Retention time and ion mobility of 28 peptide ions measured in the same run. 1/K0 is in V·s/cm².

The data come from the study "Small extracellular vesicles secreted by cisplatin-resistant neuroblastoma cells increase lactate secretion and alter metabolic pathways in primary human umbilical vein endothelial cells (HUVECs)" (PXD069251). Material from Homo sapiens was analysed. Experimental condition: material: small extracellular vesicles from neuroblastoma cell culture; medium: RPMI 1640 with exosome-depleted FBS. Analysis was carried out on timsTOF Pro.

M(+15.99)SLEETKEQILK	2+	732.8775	21.4	1.015
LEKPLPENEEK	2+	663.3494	11.4	0.946
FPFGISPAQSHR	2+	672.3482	27.7	0.962
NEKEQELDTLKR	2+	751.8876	11.1	1.010
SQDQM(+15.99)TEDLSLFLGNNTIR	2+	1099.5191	44.7	1.201
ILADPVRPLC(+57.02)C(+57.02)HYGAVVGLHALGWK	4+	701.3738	39.6	0.958
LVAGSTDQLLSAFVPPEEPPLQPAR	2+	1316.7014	52.3	1.330
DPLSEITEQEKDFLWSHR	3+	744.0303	47.3	0.971
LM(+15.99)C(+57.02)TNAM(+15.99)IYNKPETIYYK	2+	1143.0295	24.9	1.237
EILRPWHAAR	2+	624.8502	16.0	0.938
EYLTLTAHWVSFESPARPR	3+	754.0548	38.7	1.005
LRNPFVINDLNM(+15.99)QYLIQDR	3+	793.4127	42.2	0.917
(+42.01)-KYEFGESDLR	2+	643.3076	24.8	0.968
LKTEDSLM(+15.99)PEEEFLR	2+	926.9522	32.5	1.123
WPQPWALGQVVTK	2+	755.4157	44.5	1.037
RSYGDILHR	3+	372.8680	13.8	0.706
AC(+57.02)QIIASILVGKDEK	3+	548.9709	34.2	0.856
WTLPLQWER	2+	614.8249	45.1	0.903
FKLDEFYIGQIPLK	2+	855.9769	47.0	1.117
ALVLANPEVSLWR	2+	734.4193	45.5	1.014
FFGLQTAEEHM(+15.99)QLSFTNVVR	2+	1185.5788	42.0	1.269
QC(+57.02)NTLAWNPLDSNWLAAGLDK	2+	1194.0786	55.6	1.274
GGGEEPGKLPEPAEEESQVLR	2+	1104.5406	27.9	1.205
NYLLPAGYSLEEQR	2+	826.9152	36.8	1.064
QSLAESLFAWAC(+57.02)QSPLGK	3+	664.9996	57.6	0.932
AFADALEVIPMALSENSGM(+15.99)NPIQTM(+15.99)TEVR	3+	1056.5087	55.8	1.084
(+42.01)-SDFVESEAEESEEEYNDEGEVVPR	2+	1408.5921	44.5	1.364
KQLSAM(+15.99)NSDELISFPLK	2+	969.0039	36.3	1.172